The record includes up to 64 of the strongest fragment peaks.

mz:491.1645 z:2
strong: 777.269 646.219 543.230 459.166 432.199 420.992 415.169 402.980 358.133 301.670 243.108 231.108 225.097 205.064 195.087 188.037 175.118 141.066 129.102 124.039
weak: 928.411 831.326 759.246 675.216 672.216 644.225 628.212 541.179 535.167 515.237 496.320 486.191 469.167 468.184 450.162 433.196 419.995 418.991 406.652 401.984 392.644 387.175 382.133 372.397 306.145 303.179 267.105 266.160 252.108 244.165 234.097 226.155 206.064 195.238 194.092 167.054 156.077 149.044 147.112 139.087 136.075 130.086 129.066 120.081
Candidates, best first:
1. GM[Oxidation]MC[Carbamidomethyl]QDHS | 99%
Monoisotopic mass: 980.3150 Da
Neutral mass: 980.314 Da
Specificity: one end was not made by the enzyme
Fragment ions: b2-CH4SO = 141.066, b2 = 205.064, y2-H2O = 225.097, y2 = 243.108, y3 = 358.133, precursor-CH4SO++ = 459.166, y4-H2O = 468.184, y4-NH3 = 469.167, y4 = 486.191, C[Carbamidomethyl]QDH internal = 541.179, y5-H2O = 628.212, y5 = 646.219, b6-CH4SO = 675.216, y6-H2O = 759.246, y6 = 777.269

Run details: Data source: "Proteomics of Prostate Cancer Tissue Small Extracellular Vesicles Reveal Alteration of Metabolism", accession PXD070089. Taxon: Mus musculus. The proteins were cleaved with trypsin. Instrument and fragmentation method: Q Exactive HF, HCD.